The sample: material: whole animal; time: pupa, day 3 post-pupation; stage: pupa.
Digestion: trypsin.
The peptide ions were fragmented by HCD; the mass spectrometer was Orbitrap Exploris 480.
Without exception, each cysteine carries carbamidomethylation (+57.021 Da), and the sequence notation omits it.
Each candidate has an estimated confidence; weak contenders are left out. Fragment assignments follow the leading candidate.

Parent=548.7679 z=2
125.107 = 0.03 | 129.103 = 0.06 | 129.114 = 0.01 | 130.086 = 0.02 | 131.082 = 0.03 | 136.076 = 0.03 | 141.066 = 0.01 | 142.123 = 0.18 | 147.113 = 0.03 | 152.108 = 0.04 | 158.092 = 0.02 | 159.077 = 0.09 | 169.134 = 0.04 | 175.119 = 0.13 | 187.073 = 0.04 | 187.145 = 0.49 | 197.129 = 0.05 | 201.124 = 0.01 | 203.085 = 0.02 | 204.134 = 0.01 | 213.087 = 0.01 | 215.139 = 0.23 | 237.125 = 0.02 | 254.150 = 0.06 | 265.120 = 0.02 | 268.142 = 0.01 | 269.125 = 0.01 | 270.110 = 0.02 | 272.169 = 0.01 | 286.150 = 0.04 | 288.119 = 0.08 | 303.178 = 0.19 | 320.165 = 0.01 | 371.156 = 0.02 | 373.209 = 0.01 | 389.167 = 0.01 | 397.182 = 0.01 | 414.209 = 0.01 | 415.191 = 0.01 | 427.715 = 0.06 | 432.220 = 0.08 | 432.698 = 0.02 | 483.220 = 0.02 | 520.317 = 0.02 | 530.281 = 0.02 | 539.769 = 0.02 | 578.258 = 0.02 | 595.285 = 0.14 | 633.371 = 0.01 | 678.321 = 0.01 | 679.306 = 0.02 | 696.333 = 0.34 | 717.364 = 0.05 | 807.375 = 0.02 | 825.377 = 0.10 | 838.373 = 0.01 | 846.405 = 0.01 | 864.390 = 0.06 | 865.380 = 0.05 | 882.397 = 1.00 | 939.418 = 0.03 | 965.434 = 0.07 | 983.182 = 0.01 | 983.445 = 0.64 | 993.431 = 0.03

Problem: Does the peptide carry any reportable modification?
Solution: Modifications to report: none.

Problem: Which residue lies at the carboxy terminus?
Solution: Arginine (R).

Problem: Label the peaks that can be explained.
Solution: 175.12 [y1 +R], 303.18 [y2 +Q], 432.22 [y3 +E], 595.29 [y4 +Y], 696.33 [y5 +T], 825.38 [y6 +E], 882.40 [y7 +G], 983.45 [y8 +T], 215.14 [b2 +IT], 158.09 [y1-17], 286.15 [y2-17], 414.21 [y3-18], 415.19 [y3-17], 578.26 [y4-17], 678.32 [y5-18], 679.31 [y5-17], 864.39 [y7-18], 432.70 [y7-18(2+)], 965.43 [y8-18], 483.22 [y8-18(2+)], 197.13 [b2-18], 254.15 [b3-18], 187.15 [a2], 539.77 [prec-18(2+)], 131.08 [int TG-28], 141.07 [int TG-18], 159.08 [int TG], 187.07 [int GE], 237.13 [int TY-28], 265.12 [int TY], 270.11 [int TGE-18], 288.12 [int TGE], 389.17 [int TGET], 129.11 [Imm-R], 136.08 [Imm-Y]

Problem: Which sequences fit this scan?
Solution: ITGETYEQR [very high]

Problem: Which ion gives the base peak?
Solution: m/z: 882.397 | Ion: y7 | Description: the last 7 residues (GETYEQR), charge 1+

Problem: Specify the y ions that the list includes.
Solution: y1, y2, y3, y4, y5, y6, y7 and y8.

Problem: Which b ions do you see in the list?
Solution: b2.

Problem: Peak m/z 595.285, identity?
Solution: The ion y4 accounts for m/z 595.285: the last 4 residues (YEQR), charge 1+.